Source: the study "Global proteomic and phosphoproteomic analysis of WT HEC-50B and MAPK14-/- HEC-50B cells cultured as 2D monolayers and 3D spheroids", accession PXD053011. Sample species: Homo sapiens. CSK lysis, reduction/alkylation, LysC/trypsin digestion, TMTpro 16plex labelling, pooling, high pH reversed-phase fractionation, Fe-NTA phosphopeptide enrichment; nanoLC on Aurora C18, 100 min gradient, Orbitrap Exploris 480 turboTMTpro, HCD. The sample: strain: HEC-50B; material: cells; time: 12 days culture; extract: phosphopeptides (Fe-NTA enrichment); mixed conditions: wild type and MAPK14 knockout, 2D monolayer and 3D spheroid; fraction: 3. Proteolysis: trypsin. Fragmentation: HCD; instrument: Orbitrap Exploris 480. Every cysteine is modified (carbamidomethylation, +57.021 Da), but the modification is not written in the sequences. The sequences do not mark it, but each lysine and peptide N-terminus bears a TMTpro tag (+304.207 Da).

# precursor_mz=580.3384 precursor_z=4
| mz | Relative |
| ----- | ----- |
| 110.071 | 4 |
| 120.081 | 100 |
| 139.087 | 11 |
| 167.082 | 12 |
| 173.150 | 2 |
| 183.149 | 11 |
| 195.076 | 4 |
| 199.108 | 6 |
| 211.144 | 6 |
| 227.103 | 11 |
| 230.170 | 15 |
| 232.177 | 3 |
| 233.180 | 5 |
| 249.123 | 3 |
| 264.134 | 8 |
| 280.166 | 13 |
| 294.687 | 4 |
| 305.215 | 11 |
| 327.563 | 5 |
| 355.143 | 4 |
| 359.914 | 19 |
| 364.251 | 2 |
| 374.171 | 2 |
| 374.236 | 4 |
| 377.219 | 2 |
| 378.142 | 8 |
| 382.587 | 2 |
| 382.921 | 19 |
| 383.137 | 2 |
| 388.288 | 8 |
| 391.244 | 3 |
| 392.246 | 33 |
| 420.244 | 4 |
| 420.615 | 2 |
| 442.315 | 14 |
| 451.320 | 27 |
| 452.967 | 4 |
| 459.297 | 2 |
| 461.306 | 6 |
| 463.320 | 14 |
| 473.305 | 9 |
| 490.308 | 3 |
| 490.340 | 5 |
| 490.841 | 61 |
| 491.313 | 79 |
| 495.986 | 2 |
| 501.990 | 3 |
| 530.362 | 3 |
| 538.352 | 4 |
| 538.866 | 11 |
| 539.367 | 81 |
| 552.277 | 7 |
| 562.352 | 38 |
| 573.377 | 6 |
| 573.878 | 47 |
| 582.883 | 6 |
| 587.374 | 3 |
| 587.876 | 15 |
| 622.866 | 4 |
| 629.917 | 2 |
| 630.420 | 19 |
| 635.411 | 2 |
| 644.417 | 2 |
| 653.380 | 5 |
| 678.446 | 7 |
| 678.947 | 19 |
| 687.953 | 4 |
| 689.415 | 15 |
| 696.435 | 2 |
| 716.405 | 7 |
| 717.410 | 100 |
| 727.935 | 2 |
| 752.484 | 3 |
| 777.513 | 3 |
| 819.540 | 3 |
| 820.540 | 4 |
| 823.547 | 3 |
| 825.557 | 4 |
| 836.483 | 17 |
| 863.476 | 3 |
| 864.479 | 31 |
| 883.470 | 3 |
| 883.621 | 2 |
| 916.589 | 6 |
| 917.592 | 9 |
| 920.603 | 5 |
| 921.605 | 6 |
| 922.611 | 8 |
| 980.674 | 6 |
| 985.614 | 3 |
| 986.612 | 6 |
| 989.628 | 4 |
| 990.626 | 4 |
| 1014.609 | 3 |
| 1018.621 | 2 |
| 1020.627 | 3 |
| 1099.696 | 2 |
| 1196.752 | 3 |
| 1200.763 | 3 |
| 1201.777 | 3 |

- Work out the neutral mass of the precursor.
  In daltons, 2317.324, from (m/z − 1.00728) × 4.

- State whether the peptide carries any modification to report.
  Yes, namely phosphorylation on S8.

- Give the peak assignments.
  451.320,y1 +K
883.621,y2 +K
442.315,y2^2
980.674,y3 +P
490.841,y3^2
327.563,y3^3
539.367,y4^2 +P
359.914,y4^3
622.866,y5^2 +S(+79.97)
727.935,y7^2 +PL
392.246,b1 +S
491.313,b2 +V
717.410,b4 +PE
864.479,b5 +F
573.878,y5-98^2
630.420,y6-98^2
678.947,y7-98^2
752.484,y8-98^2
473.305,b2-18
364.251,a1
463.320,a2
689.415,a4
836.483,a5
183.149,internal-PL-28
199.108,internal-PE-28
211.144,internal-PL
227.103,internal-PE
374.171,internal-PEF
378.142,internal-PLS(+79.97)
530.362,internal-PK
120.081,F immonium
305.215,intact tag

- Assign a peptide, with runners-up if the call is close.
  {"SVPEFPLS(+79.97)PPKK": "99%"}

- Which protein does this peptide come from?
  Stathmin (STMN1, P16949), residues 31 to 42.